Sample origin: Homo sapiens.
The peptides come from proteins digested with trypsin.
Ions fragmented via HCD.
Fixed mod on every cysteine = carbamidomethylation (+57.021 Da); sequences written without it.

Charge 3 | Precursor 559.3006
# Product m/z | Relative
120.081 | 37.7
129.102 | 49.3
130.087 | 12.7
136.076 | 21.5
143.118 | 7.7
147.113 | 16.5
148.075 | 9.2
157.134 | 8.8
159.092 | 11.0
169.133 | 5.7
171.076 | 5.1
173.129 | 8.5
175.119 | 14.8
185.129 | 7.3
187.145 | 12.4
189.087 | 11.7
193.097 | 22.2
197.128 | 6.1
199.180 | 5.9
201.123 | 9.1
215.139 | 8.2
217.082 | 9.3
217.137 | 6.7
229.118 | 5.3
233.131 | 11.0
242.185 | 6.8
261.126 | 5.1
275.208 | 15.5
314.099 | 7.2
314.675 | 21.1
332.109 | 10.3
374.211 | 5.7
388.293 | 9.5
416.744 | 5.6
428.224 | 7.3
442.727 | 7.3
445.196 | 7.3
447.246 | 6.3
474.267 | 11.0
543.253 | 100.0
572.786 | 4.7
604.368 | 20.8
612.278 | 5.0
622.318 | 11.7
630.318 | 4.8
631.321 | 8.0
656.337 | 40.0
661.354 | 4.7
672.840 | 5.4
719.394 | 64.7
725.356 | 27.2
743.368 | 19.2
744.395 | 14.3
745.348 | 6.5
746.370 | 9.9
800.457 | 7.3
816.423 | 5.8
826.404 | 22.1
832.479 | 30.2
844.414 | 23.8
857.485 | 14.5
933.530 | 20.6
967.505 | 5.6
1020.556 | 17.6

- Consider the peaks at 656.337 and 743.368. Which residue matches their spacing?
  Gap: 87.031 | Match: serine (S) | Residue mass: 87.032

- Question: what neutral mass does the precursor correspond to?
  Neutral mass: 1674.880 Da; formula: (m/z − 1.00728) × 3.

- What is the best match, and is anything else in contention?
  GRVDN[+0.9840]ISTLDSEIKK, confident

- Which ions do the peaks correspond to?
  543.253: b_5; 719.394: y_6; 129.102: y_1-H2O; 656.337: b_6; 832.479: y_7; 725.356: b_7-H2O; 844.414: b_8; 826.404: b_8-H2O; 604.368: y_5; 933.530: y_8; 743.368: b_7; 1020.556: y_9; 147.113: y_1; 275.208: y_2; 130.087: y_1-NH3; 187.145: internal TL-CO; 189.087: internal ST; 332.109: internal DSE; 388.293: y_3; 217.082: internal SE; 201.123: internal IS; 173.129: internal IS-CO; 215.139: internal TL; 445.196: internal LDSE; 428.224: b_4; 314.099: internal DSE-H2O; 242.185: internal IK; 197.128: internal TL-H2O; 816.423: a_8; 416.744: y_7++; 229.118: internal N[+0.9840]I; 171.076: internal ST-H2O

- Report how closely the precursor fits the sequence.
  Expected m/z 559.3002; deviation +0.7 ppm.

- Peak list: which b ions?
  b4, b5, b6, b7 and b8.

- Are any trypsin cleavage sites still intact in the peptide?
  Yes: after R2 and K14 (2 in all).

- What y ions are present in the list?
  y1, y2, y3, y5, y6, y7, y8 and y9.